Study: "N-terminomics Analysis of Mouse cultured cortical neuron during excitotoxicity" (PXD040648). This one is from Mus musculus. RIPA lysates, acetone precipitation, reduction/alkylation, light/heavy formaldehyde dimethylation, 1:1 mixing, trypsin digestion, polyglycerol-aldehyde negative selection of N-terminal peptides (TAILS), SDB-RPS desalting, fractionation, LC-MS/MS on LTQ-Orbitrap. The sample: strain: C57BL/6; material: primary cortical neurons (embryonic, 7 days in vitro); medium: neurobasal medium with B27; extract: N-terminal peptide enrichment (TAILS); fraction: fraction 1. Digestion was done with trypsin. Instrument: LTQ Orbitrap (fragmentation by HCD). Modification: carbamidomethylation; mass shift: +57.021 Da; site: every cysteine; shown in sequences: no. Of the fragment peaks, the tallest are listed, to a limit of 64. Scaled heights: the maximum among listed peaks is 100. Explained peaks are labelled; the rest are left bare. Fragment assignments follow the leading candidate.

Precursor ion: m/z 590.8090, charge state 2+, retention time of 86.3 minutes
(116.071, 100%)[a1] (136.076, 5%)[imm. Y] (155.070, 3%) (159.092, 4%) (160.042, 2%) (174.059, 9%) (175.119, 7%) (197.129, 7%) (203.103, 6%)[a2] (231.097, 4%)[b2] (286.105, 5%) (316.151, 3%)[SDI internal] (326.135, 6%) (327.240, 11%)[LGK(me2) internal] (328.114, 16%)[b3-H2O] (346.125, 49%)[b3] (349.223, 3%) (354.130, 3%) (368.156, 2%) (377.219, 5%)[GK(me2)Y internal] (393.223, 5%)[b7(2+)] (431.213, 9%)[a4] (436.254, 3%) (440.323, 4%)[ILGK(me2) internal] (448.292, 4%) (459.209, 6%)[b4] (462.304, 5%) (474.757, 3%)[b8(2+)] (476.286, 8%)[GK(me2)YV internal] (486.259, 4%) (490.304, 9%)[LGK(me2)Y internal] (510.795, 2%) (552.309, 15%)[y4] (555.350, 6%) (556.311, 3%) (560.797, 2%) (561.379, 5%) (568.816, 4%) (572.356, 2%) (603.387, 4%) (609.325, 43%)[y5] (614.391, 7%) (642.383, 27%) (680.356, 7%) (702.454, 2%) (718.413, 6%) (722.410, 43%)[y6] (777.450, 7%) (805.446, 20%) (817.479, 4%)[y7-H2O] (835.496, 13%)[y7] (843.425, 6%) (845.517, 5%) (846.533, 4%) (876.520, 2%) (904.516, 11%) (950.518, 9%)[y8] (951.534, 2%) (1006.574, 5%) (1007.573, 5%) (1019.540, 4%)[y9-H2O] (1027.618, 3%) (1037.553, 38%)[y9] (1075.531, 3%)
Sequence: (me2)-DSDILGK(me2)YVD (90%)
PTMs: dimethylation on the N-terminus and dimethylation on K7; Chemical formula: C53H85N11O19; Precursor mass error: +1.0 ppm; Cleavages seen: 8 of 9; Organism: Mus musculus; Order not shown by the fragments: V9-D10